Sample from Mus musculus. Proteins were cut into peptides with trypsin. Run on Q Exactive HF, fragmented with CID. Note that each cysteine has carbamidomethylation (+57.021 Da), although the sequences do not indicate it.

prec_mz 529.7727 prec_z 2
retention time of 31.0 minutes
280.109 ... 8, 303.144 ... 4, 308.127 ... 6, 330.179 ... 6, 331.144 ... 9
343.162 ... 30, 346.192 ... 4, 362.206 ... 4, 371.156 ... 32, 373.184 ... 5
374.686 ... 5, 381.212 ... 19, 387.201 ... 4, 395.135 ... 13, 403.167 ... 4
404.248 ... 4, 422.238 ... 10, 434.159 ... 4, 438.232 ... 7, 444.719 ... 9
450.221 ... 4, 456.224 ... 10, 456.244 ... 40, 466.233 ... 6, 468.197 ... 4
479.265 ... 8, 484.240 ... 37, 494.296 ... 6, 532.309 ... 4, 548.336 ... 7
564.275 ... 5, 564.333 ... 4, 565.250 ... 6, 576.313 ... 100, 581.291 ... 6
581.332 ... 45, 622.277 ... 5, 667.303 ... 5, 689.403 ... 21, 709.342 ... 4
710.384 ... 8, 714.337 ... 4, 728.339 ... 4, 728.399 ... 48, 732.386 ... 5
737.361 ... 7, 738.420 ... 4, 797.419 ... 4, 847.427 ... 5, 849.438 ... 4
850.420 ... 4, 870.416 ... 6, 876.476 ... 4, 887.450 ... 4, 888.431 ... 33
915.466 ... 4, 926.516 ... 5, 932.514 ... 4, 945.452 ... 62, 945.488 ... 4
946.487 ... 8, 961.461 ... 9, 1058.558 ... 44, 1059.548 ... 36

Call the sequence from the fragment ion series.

The neutral mass is 1057.531 Da for the 2+ precursor at m/z 529.7727.

Here is the y series, read from the C-terminus and starting from water plus a proton (19.018):
y 381.212: +362.194 = an open gap
y 494.296: +113.084 = L/I
y 581.332: +87.036 = S
y 728.399: +147.067 = F
y 888.431: +160.032 = C(+57.02)
y 945.452: +57.021 = G
From the last y ion to the whole peptide (MH+): 113.09 = L/I

b fragments, read from the N-terminus, starting with one proton (1.007):
b 331.144: +330.137 = an open gap
b 565.250: +234.106 = a mass that would fit A + Y, or F + S, or H + P

These singly charged ions give only part of the sequence: LGCFSL[362.194 Da]. Read L as L or I.

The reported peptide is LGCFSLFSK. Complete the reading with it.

The gap of 362.194 is FSK, calculated 362.195.
Calculated mass 1057.527 Da; observed 1057.531 Da.

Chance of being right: 99%
Peaks accounted for: y8 = 945.452; y6 = 728.399; y5 = 581.332; y7 = 888.431; y3 = 381.212; b3 = 331.144; y7^2 = 444.719; y6-H2O = 710.384; b5 = 565.250; y4 = 494.296; y7-H2O = 870.416